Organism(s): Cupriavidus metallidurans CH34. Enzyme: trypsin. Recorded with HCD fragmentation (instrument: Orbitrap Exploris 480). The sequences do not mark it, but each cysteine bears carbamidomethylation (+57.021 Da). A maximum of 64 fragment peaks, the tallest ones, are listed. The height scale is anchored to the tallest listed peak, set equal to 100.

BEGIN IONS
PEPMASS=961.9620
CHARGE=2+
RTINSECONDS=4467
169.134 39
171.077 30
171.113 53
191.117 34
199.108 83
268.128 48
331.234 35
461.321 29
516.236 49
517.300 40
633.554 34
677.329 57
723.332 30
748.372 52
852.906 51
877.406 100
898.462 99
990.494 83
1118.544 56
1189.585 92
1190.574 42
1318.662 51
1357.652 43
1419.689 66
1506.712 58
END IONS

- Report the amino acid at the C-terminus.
  It is lysine (K).

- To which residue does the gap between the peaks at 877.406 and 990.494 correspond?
  Between the peaks lies a gap of 113.088, matching leucine or isoleucine (L/I), for which the residue mass is 113.084.

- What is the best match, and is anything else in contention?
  {"FAPTSTEAQLEACGELAK": "99%"}

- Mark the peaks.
  877.41 = y8, 1189.59 = y11, 199.11 = internal PT, 990.49 = y9, 1419.69 = y13, 1506.71 = y14, 677.33 = y6, 1118.54 = y10, 171.11 = internal PT-CO, 748.37 = y7, 852.91 = y16++, 517.30 = y5, 331.23 = y3, 191.12 = a2

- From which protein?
  Guanine deaminase (guaD, Q1LQ01), residues 216 to 233.